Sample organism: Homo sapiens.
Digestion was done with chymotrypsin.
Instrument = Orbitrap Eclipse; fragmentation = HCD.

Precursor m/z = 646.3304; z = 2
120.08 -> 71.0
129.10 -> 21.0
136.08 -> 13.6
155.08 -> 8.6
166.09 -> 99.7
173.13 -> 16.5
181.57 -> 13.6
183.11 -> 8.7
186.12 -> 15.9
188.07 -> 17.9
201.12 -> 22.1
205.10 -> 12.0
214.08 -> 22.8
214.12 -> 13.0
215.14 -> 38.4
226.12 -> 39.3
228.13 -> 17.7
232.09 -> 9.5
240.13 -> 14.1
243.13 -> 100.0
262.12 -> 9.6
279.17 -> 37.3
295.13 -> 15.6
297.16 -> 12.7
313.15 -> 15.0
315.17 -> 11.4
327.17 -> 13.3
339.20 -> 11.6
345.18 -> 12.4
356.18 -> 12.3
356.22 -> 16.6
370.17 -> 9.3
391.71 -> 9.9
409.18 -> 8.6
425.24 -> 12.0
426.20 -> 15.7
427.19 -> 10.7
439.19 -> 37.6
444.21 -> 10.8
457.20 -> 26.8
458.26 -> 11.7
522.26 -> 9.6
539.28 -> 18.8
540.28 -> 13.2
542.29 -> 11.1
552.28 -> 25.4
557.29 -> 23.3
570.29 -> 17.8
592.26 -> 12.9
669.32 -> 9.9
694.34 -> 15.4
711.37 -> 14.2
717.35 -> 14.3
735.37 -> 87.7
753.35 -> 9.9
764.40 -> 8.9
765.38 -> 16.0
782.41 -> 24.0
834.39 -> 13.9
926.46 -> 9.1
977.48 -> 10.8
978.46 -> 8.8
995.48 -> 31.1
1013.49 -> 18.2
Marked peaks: 166.09 y(1), 279.17 y(2), 735.37 y(8), 243.13 b(2), 356.22 b(3), 557.29 b(5), 711.37 b(7), 782.41 b(8), 926.46 b(10), 1013.49 b(11), 717.35 y(8)-H2O, 425.24 b(4)-H2O, 539.28 b(5)-H2O, 694.34 b(7)-NH3, 764.40 b(8)-H2O, 765.38 b(8)-NH3, 995.48 b(11)-H2O, 215.14 a(2), 155.08 int PG, 173.13 int LS-CO, 183.11 int LS-H2O, 201.12 int LS, 214.08 int SGS-H2O, 226.12 int PGA, 232.09 int SGS, 297.16 int LSN-H2O, 313.15 int PGAS, 315.17 int LSN, 345.18 int SGSL, 370.17 int PGASG, 444.21 int ELSN, 457.20 int PGASGS, 120.08 immonium F
Best hit: IELSNPGASGSLF
Probability correct: 99%
Mods: none
Molecular formula: C57H90N14O20
Theoretical neutral mass: 1290.6456 Da
Explained intensity: 67%
Cleavages seen: 8 of 12
Precursor neutral mass: 1290.646 Da
Order not fixed by the main ion series: I1-E2, S4-N5, P6-G7, S9-G10